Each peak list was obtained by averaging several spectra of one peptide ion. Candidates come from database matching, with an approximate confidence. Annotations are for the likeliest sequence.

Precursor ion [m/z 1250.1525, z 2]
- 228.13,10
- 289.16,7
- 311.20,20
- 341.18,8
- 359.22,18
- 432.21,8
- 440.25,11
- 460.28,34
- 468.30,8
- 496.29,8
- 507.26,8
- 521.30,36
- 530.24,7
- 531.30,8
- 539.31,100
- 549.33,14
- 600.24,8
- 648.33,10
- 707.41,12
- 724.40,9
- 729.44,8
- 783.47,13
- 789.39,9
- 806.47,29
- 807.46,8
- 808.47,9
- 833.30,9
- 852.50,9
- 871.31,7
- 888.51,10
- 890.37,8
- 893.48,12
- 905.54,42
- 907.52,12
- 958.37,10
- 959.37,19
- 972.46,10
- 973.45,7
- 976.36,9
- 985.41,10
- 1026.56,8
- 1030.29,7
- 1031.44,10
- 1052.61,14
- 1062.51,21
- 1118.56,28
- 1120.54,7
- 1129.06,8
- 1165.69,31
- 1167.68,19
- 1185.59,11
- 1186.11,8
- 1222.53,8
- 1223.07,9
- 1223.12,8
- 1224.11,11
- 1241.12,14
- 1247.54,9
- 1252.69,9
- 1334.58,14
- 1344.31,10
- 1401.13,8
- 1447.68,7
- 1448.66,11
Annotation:
359.22 → y3+ +LNL
460.28 → y4+ +T
531.30 → y5+ +A
789.39 → y7+ +EE
1247.54 → y12+
1334.58 → y13+ +S
1447.68 → y14+ +L
440.25 → b5+
539.31 → b6+ +V
707.41 → b8+ +PA
806.47 → b9+ +V
905.54 → b10+ +V
1052.61 → b11+ +F
1165.69 → b12+ +L
1252.69 → b13+ +S
228.13 → y2-H2O+
521.30 → b6-H2O+
1241.12 → p-H2O++
807.46 → b9+ M+1
1448.66 → y14+ M+1
Top candidate: TVPAAVPAVVFLSGGQSEEEATLNL
P(correct): 99%
Chemical formula: C111H179N27O38
Calculated monoisotopic mass: 2498.2904 Da
Intensity explained: 48%
Residues the ladder does not order: T1-A5, P7-A8, G14-E18, L23-L25

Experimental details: The material is from Zea mays. The spectra were recorded with CID fragmentation.